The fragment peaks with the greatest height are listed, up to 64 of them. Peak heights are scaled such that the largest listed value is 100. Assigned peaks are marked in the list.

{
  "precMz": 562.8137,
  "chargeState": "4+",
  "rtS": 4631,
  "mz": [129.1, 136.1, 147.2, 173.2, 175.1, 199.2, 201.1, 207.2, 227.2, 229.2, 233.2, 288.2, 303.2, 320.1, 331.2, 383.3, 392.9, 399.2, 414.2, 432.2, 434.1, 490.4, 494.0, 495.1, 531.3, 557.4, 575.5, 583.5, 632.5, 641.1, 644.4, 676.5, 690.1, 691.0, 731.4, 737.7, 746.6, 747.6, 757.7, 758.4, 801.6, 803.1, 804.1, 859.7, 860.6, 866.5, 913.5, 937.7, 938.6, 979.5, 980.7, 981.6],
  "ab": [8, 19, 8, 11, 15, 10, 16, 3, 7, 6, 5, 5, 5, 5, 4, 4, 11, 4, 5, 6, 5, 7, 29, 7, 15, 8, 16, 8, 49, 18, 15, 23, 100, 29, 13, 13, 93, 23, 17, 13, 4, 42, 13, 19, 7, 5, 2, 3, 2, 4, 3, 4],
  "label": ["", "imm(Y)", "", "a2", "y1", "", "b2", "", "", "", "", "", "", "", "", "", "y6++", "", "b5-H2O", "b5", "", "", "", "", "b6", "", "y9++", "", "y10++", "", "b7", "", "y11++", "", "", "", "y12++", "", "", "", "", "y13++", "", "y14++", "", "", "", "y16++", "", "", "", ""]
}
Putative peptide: VTSSGVLLLDNYSDRIQVLR
P(correct): 0.99
Formula: C98H166N28O32
Calculated monoisotopic mass: 2247.2223 Da
Error: +1.5 ppm
Matched intensity: 57%
Bonds covered: 11 of 19
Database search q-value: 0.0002
Protein: 3',5'-cyclic-AMP phosphodiesterase 4A (Pde4a, O89084)
Protein positions: 551-570
Protein's organism: Mus musculus
Observed mass: 2247.226 Da
Order taken from the database: V1-T2, Y12-D14, R15-L19

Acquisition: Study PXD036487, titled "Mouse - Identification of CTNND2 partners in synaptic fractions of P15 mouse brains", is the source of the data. In terms of species, the sample is from Mus musculus. Sample details: strain: Swiss; material: brain synaptic membrane fraction; time: postnatal day 15. The peptides result from digestion with trypsin. The instrument in this experiment was Orbitrap Fusion; ions were fragmented by HCD. Expect fragment mass errors of up to 0.5 m/z.